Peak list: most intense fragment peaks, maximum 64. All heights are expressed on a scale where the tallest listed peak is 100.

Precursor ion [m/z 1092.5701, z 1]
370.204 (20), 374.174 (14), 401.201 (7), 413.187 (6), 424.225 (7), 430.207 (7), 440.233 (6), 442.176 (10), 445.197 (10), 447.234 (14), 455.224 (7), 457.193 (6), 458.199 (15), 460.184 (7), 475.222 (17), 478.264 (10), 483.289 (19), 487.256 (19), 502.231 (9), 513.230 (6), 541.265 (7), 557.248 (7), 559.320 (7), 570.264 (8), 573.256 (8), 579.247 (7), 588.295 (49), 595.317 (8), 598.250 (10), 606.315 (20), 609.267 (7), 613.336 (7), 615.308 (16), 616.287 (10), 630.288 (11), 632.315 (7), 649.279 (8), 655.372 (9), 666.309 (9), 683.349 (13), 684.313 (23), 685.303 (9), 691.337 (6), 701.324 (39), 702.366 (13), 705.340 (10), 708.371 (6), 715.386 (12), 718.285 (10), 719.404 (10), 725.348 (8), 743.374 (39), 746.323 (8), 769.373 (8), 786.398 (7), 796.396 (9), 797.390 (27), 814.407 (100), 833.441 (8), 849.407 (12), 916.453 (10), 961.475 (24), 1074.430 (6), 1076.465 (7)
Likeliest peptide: MEIIQQAFI
Estimated confidence: confident, 99%
Explained intensity: 41% | Bonds covered: 6 of 8 | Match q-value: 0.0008 | Neutral mass: 1091.563 Da
Labelled peaks:
370.204 20 int(IQQ)
374.174 14 b3
401.201 7 n/a
413.187 6 n/a
424.225 7 n/a
430.207 7 n/a
440.233 6 n/a
442.176 10 n/a
445.197 10 n/a
447.234 14 n/a
455.224 7 n/a
457.193 6 n/a
458.199 15 n/a
460.184 7 n/a
475.222 17 int(QQAF)
478.264 10 y4
483.289 19 int(IIQQ)
487.256 19 b4
502.231 9 n/a
513.230 6 n/a
541.265 7 n/a
557.248 7 n/a
559.320 7 n/a
570.264 8 n/a
573.256 8 n/a
579.247 7 n/a
588.295 49 n/a
595.317 8 n/a
598.250 10 n/a
606.315 20 y5
609.267 7 n/a
613.336 7 n/a
615.308 16 b5
616.287 10 n/a
630.288 11 n/a
632.315 7 n/a
649.279 8 n/a
655.372 9 n/a
666.309 9 n/a
683.349 13 n/a
684.313 23 n/a
685.303 9 n/a
691.337 6 n/a
701.324 39 n/a
702.366 13 n/a
705.340 10 n/a
708.371 6 n/a
715.386 12 a6
718.285 10 n/a
719.404 10 y6
725.348 8 n/a
743.374 39 b6
746.323 8 n/a
769.373 8 n/a
786.398 7 n/a
796.396 9 b7-18
797.390 27 b7-17
814.407 100 b7
833.441 8 n/a
849.407 12 n/a
916.453 10 n/a
961.475 24 b8
1074.430 6 n/a
1076.465 7 n/a

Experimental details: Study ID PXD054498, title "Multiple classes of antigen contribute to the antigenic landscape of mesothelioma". Taxonomy: Homo sapiens. Experimental condition: material: pleural effusion cells; clinical group: epithelioid malignant pleural mesothelioma; extract: HLA class I peptides (W6/32 immunoprecipitation). Sample preparation did not include digestion with a protease. Tandem mass spectra were obtained on Bruker Daltonics timsTOF series.